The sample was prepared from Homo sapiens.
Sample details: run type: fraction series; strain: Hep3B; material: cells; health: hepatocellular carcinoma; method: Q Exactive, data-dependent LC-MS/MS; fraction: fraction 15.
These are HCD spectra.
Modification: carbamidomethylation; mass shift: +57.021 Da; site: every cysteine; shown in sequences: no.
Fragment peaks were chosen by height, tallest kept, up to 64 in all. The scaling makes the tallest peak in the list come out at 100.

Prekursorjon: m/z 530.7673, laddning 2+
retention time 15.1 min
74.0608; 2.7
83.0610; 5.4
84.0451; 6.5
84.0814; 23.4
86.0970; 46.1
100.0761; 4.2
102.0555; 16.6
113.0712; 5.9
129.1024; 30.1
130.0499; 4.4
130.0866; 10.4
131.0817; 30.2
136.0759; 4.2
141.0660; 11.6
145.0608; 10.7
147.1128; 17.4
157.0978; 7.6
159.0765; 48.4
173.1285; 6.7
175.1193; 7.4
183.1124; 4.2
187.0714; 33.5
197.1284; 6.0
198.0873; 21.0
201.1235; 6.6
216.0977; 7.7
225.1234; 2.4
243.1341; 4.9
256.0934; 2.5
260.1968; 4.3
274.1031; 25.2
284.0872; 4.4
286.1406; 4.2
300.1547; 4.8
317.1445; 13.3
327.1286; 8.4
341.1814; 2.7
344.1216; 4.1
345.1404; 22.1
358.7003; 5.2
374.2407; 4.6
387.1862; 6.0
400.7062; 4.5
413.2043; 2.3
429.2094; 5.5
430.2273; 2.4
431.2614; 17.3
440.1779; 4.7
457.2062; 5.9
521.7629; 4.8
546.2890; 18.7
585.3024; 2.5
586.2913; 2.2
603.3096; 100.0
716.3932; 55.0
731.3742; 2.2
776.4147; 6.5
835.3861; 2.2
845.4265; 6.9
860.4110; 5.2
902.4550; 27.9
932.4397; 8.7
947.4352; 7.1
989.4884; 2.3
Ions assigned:
- 147.1128: y1 +K
- 260.1968: y2 +I
- 374.2407: y3 +N
- 431.2614: y4 +G
- 546.2890: y5 +N[Deamidated]
- 603.3096: y6 +G
- 716.3932: y7 +L
- 358.7003: y7++
- 902.4550: y9 +GE
- 989.4884: y10 +S
- 159.0765: b2 +AS
- 216.0977: b3 +G
- 345.1404: b4 +E
- 129.1024: y1-H2O
- 130.0866: y1-NH3
- 141.0660: b2-H2O
- 198.0873: b3-H2O
- 327.1286: b4-H2O
- 131.0817: a2
- 317.1445: a4
- 521.7629: prec-H2O++
- 145.0608: internal SG
- 187.0714: internal GE
- 225.1234: internal EL-H2O
- 243.1341: internal EL
- 256.0934: internal SGE-H2O
- 274.1031: internal SGE
- 286.1406: internal LGN[Deamidated]
- 300.1547: internal GEL
- 344.1216: internal GN[Deamidated]GN
- 387.1862: internal SGEL
- 84.0451: immonium E-H2O
- 84.0814: immonium K-NH3
- 86.0970: immonium L/I
- 102.0555: immonium E
Sequence: ASGELGN[Deamidated]GNIK [high, 99%]
Molecular formula: C43H73N13O18 | Intensity explained: 82% | Neutral mass: 1059.520 Da | Stretches of unproven order: none